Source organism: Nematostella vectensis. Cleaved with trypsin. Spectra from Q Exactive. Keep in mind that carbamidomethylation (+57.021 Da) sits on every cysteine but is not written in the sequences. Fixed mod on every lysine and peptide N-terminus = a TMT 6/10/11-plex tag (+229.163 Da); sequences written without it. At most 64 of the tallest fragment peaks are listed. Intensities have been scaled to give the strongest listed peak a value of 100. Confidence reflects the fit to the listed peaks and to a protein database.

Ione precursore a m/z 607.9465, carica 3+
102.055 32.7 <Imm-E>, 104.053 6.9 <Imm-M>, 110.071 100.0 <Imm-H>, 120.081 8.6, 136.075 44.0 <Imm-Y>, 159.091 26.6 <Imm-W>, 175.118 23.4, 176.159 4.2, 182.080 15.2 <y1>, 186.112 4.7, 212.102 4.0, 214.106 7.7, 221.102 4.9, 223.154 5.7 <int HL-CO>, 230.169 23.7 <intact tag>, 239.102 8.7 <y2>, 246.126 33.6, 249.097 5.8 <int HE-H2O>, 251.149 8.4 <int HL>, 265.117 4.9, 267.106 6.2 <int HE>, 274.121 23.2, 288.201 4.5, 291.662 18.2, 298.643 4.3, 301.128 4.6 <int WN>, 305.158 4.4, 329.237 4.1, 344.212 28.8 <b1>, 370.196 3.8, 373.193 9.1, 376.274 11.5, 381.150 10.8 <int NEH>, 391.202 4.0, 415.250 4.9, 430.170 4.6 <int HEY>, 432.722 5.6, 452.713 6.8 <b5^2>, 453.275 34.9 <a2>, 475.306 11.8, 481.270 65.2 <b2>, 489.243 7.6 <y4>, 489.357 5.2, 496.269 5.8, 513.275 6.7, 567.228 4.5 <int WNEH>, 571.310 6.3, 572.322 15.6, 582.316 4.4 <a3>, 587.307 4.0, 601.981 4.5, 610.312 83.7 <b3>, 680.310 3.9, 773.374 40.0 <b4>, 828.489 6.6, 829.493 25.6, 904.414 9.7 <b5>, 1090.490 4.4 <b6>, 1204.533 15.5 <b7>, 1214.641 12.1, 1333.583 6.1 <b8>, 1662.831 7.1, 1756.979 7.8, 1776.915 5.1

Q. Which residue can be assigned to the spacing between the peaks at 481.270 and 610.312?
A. The gap is 129.042, which matches glutamate (E), residue mass 129.043.

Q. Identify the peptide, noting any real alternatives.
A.
  NHEYMWNEHLGY | secure, 99%

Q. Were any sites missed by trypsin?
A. No, none.

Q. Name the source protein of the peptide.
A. Creatine kinase (NEMVEDRAFT_v1g239568, A7RNE1), residues 251 to 262.